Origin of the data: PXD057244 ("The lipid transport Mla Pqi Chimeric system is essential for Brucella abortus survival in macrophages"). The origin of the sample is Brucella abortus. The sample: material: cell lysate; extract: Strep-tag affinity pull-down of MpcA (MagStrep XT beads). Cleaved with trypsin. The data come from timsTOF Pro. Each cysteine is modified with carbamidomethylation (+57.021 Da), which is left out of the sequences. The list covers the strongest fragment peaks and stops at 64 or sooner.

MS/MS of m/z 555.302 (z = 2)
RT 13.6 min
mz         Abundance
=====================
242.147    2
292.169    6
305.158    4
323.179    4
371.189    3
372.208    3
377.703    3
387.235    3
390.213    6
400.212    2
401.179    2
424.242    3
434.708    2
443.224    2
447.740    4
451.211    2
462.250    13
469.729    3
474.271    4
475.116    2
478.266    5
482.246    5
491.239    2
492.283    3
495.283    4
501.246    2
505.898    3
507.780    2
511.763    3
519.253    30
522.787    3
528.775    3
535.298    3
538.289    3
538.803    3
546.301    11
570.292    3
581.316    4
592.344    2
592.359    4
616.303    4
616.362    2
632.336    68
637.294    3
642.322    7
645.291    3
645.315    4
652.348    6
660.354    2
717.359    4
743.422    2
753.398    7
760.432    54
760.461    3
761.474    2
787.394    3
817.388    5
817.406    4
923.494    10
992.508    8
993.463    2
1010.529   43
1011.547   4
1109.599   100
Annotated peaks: 292.17 (YK internal); 372.21 (y6-NH3^2); 390.21 (y3); 462.25 (y7^2); 478.27 (b4); 492.28 (SYKI internal); 501.25 (y4-H2O); 519.25 (y4); 546.30 (precursor-H2O^2); 632.34 (y5); 760.43 (y6); 817.41 (b7-NH3); 923.49 (y7); 992.51 (y8-H2O); 1010.53 (y8); 1109.60 (precursor)
Suggested sequence: VSYKIENTR [almost certain]
Calculated mass: 1108.5877 Da
Explained intensity: 70%
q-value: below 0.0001
Taxon: Brucella abortus
Precursor neutral mass: 1108.589 Da